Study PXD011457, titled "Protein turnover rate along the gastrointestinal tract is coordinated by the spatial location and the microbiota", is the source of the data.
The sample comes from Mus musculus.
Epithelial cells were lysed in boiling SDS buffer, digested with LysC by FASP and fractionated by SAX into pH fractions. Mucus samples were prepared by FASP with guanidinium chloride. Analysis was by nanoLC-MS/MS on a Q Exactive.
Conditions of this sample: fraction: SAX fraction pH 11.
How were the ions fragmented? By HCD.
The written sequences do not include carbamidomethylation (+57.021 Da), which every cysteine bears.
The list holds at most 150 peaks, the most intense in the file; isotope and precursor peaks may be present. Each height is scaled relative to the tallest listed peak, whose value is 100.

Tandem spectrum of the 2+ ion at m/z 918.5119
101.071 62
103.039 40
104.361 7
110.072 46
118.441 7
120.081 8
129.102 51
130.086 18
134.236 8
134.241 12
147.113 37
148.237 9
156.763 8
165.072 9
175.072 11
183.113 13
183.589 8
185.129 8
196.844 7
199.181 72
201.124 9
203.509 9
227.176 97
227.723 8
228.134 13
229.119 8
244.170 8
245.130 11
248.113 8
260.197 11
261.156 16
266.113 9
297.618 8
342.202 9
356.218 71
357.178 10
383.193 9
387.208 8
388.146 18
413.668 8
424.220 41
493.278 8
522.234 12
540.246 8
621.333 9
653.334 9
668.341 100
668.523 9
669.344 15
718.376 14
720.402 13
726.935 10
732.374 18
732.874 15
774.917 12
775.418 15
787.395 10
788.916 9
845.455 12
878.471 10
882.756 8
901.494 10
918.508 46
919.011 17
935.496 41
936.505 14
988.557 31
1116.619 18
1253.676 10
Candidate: LLEVQHQALRDCLIK (99%)
Formula: C80H138N24O23S; Precursor mass error: +0.3 ppm; Matched intensity: 52%; Backbone bonds with an ion: 8 of 14; Precursor neutral mass: 1835.009 Da
Explained peaks: 101.071 imm(Q) | 110.072 imm(H) | 129.102 y1-18 | 130.086 y1-17 | 147.113 y1 | 199.181 a2 | 227.176 b2 | 260.197 y2 | 342.202 LEV internal | 356.218 b3 | 357.178 EVQ internal | 387.208 CLI internal | 720.402 b6 | 732.374 b12^2 | 732.874 b12^2 iso1 | 788.916 b13^2 | 845.455 b14^2 | 901.494 b8-18 | 918.508 precursor^2 | 919.011 precursor^2 iso1 | 988.557 y8 | 1116.619 y9 | 1253.676 y10